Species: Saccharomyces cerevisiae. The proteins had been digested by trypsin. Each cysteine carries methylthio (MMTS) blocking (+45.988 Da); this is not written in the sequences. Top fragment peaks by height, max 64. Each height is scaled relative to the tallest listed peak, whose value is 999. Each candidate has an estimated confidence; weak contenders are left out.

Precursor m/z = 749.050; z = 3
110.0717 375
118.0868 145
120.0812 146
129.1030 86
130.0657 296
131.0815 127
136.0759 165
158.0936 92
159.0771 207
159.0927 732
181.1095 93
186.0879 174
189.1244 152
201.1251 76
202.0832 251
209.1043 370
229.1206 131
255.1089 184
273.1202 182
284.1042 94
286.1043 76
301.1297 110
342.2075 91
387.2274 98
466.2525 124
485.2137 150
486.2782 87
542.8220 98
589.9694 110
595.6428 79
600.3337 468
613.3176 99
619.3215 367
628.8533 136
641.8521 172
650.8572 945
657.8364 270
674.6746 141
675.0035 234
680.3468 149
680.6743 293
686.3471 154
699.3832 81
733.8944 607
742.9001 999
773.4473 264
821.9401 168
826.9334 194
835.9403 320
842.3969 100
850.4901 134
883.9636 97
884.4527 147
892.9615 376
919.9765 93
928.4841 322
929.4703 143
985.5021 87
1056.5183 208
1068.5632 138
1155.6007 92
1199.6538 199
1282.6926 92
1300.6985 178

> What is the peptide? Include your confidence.
HATRPPLPTLDTPSWNANSAV, 0.99

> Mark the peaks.
immonium H 110.0717
y1 118.0868
int(SA-CO) 131.0815
int(NA-CO) 158.0936
int(SA) 159.0771
immonium W 159.0927
a2 181.1095
int(NA) 186.0879
y2 189.1244
int(LD-CO) 201.1251
int(NS) 202.0832
b2 209.1043
int(LD) 229.1206
int(ANS-H2O) 255.1089
int(ANS) 273.1202
int(WN) 301.1297
b7²⁺ 387.2274
b4 466.2525
int(PSWN) 485.2137
b9²⁺ 486.2782
b10²⁺ 542.8220
b11²⁺ 600.3337
b12-H2O²⁺ 641.8521
b12²⁺ 650.8572
b13²⁺ 699.3832
b14-H2O²⁺ 733.8944
b14²⁺ 742.9001
b7 773.4473
b15-H2O²⁺ 826.9334
b15²⁺ 835.9403
b16-H2O²⁺ 883.9636
b16-NH3²⁺ 884.4527
b16²⁺ 892.9615
b17²⁺ 928.4841
b18²⁺ 985.5021
b11 1199.6538
b12-H2O 1282.6926
b12 1300.6985

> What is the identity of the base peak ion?
The signal at m/z 742.9001 corresponds to b14²⁺, namely the first 14 residues (HATRPPLPTLDTPS), charge 2+.

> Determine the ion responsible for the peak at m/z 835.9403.
m/z 835.9403 = b15²⁺; the first 15 residues (HATRPPLPTLDTPSW), charge 2+.